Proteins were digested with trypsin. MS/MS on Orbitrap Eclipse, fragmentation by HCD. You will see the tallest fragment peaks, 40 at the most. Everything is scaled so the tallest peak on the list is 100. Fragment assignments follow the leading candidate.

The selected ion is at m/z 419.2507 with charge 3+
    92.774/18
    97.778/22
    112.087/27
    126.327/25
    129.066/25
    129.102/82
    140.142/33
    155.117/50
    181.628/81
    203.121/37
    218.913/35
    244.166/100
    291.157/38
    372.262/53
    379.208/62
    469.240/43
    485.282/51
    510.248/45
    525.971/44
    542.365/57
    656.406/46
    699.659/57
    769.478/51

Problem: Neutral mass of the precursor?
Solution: 1254.730 Da. Working: subtract the proton mass 1.00728 from the m/z, then multiply by 3.

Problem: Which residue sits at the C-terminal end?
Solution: Residue: lysine (K).

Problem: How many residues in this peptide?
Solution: Its length is 13 residues.

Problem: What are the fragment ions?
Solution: y2 +PK (244.166) | y3 +K (372.262) | y5 +AV (542.365) | y6 +N (656.406) | y7 +L (769.478) | b2 +AG (129.066) | y1-18 (129.102) | b6-18 (469.240)

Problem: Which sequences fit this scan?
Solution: AGTSGLLNAVKPK
Chance of being right: 0.99
Lower-ranked matches: -

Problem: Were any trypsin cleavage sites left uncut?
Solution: No missed sites.

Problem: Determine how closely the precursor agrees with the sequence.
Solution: Calculated m/z 419.2505 implies an error of +0.5 ppm.

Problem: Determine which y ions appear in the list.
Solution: y2, y3, y5, y6 and y7.

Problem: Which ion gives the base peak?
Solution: m/z 244.166 corresponds to y2, i.e. the last 2 residues (PK), charge 1+.